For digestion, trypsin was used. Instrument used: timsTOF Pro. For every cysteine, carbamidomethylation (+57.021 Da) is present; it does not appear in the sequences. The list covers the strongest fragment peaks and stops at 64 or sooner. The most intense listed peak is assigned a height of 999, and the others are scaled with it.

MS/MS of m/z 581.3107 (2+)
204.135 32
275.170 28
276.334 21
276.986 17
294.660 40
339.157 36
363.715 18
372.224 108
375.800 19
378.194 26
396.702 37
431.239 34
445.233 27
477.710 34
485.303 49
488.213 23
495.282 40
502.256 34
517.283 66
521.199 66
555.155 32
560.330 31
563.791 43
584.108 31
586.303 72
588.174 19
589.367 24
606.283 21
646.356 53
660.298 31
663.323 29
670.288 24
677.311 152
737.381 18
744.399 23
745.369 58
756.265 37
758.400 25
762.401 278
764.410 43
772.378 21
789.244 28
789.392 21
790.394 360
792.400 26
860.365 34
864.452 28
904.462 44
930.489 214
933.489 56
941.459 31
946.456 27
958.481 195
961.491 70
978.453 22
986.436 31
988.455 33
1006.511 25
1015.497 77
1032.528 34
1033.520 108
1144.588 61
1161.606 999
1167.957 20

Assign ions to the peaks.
{"204.14": "y2", "275.17": "y3", "372.22": "y4", "485.30": "y5", "744.40": "y7", "517.28": "b4", "677.31": "b5", "339.16": "b5 2+", "790.39": "b6", "958.48": "b8", "1015.50": "b9", "772.38": "b6-H2O", "941.46": "b8-NH3", "762.40": "a6", "930.49": "a8", "1161.61": "parent"}

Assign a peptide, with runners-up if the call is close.
RNFVCLPAGK
Estimated confidence: 99%

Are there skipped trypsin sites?
missed=1; after R1.

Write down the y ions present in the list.
y2, y3, y4, y5 and y7.

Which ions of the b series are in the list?
b4, b5, b6, b8 and b9.